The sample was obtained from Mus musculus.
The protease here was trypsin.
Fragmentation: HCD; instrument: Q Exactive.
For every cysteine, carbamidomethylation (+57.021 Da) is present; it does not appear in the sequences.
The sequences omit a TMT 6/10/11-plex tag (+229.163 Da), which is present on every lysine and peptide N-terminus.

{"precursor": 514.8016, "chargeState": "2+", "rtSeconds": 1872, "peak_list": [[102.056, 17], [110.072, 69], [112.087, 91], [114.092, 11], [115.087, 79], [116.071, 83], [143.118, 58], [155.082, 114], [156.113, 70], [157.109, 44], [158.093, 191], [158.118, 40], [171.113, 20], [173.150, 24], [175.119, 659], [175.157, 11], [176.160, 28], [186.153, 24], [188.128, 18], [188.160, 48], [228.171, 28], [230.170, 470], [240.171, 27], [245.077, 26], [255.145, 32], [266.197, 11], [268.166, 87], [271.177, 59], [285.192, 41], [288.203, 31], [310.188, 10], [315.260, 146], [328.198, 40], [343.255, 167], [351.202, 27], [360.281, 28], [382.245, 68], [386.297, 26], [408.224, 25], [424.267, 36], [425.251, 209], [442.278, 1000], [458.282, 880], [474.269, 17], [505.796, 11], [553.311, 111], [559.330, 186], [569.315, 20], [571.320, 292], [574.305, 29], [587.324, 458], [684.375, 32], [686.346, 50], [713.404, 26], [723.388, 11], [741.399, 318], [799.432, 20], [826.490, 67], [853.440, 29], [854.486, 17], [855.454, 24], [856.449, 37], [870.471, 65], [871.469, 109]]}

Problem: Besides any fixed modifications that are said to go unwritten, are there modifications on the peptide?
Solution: Nope.

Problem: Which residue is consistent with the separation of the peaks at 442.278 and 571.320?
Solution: Delta = 129.042; match: glutamate (E) (residue mass 129.043).

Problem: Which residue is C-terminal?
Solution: Arginine, i.e. R.

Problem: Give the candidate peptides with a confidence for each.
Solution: IDEPGLR
Certainty: near certain

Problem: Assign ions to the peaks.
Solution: 102.056 imm E, 112.087 imm R-NH3, 143.118 GL-CO internal, 155.082 PG internal, 157.109 y1-H2O, 158.093 y1-NH3, 171.113 GL internal, 175.119 y1, 230.170 intact tag, 245.077 DE internal, 268.166 PGL internal, 271.177 y2-NH3, 288.203 y2, 315.260 a1, 328.198 y3-NH3, 343.255 b1, 424.267 y4-H2O, 425.251 y4-NH3, 442.278 y4, 458.282 b2, 505.796 precursor-H2O++, 553.311 y5-H2O, 559.330 a3, 569.315 b3-H2O, 571.320 y5, 587.324 b3, 684.375 b4, 686.346 y6, 713.404 a5, 723.388 b5-H2O, 741.399 b5, 826.490 a6, 854.486 b6